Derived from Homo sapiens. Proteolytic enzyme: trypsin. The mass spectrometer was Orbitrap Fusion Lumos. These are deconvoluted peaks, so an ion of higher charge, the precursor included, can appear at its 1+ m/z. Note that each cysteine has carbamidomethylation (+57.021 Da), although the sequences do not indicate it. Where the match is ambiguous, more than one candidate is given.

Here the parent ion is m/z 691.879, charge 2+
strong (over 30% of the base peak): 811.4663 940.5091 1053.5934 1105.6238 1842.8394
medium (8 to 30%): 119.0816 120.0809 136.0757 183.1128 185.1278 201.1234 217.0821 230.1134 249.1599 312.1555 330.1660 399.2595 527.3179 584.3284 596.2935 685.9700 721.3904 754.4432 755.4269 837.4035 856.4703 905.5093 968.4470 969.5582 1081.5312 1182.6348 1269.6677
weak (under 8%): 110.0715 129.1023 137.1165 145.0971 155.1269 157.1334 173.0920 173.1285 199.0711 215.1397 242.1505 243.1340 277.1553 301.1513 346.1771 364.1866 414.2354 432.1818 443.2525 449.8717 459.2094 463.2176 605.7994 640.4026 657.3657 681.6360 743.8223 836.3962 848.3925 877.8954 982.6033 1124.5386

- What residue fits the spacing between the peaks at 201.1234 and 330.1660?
  The gap is 129.0426, which matches glutamate (E), residue mass 129.0426.

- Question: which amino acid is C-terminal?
  R = arginine.

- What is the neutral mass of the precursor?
  The expression (m/z − 1.00728) × 2 evaluates to 1381.743 Da.

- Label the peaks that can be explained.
  y1+ +R[Label:13C(6)15N(4)] at 185.13, y3+ +TL at 399.26, y4+ +Q at 527.32, y5+ +L at 640.40, y6+ +N at 754.44, y7+ +G at 811.47, y8+ +E at 940.51, y9+ +L at 1053.59, y10+ +E at 1182.63, y11+ +S at 1269.67, b2+ +IS at 201.12, b3+ +E at 330.17, b4+ +L at 443.25, b2-H2O+ at 183.11, b3-H2O+ at 312.16, a2+ at 173.13, int(SE-H2O) at 199.07, int(TL) at 215.14, int(SE) at 217.08, int(QT) at 230.11, int(LQ) at 242.15, int(EL) at 243.13, int(SELE) at 459.21

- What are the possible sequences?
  {"ISELEGNLQTLR[Label:13C(6)15N(4)]": "99%"}